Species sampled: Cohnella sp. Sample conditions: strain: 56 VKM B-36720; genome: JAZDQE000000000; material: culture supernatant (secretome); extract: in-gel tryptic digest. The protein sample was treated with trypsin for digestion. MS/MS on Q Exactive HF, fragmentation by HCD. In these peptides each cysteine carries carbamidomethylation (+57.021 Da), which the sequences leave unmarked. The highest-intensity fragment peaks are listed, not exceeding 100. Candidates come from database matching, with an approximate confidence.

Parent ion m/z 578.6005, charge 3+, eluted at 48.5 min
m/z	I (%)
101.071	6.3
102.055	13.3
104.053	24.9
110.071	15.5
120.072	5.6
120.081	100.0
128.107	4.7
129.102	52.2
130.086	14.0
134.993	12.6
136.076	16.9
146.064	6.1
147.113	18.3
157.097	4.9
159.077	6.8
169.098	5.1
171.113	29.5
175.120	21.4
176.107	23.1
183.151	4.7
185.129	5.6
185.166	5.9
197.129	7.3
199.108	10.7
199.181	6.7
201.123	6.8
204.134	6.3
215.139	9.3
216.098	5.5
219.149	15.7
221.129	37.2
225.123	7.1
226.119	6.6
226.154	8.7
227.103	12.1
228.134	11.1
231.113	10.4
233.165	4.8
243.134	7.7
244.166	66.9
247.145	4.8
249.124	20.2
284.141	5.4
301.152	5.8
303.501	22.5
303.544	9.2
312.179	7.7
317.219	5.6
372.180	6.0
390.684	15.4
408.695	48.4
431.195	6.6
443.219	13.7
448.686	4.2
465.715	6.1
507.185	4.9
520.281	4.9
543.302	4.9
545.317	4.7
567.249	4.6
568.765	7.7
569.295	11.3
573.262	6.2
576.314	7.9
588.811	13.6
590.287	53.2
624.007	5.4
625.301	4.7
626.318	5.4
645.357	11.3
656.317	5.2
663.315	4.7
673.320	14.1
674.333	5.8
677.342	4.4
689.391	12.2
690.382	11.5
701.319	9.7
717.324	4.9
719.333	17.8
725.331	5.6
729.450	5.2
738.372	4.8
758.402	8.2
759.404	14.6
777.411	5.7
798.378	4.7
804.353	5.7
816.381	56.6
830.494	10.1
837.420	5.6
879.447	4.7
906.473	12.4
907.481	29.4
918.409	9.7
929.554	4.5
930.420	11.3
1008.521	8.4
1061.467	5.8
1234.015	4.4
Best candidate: (+42.01)-MKELEMNPEFMHR, probability 85%
Calculated mass: 1732.7735 Da
Mass error: +3.5 ppm
Matched intensity: 37%
Bonds covered: 9 of 12
Assigned peaks: 102.055 (immonium E) | 104.053 (immonium M) | 110.071 (immonium H) | 120.081 (immonium F) | 146.064 (a1) | 175.120 (y1) | 216.098 (b3++) | 284.141 (b2-H2O) | 312.179 (y2) | 372.180 (ELE internal) | 408.695 (y6++) | 431.195 (b3) | 443.219 (y3) | 465.715 (y7++) | 573.262 (y4-NH3) | 590.287 (y4) | 673.320 (b5) | 701.319 (y5-H2O) | 719.333 (y5) | 798.378 (y6-H2O) | 804.353 (b6) | 816.381 (y6) | 918.409 (b7) | 930.420 (y7) | 1061.467 (y8)